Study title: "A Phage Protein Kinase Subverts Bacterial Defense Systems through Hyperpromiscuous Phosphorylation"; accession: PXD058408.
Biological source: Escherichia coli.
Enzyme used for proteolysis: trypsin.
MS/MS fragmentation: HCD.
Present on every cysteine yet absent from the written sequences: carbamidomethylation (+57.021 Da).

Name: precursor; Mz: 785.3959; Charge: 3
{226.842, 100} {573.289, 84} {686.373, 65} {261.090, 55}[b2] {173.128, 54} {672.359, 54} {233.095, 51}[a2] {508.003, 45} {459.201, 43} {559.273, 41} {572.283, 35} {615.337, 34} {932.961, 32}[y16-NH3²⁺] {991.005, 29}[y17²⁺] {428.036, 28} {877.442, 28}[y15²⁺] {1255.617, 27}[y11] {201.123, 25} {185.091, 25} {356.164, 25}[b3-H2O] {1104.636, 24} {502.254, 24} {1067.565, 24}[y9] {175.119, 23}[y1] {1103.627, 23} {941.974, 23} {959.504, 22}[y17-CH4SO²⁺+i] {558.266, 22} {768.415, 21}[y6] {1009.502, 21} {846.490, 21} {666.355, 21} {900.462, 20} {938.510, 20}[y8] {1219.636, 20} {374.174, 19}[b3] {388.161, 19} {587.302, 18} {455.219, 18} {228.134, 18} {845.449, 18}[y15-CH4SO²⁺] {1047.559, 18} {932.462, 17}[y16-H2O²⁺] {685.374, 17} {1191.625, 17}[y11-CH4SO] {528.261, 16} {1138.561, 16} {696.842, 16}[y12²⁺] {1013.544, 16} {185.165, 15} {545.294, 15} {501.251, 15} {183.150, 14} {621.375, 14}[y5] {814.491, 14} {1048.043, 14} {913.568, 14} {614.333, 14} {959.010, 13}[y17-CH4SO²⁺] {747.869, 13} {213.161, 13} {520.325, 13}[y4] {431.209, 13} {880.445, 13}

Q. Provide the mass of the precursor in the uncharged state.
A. Take the m/z, subtract 1.00728, multiply what remains by 3, and you get 2353.166 Da.

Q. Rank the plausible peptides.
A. EMIVQFLTHGMEGLM[Oxidation]TFVVR
Reliability: high, 99%

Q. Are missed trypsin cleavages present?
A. There are none.

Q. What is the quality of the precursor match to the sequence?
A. Theory gives m/z 785.3950; the error is then +1.1 ppm.

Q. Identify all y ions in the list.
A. y1, y4, y5, y6, y8, y9, y11, y12, y15 and y17.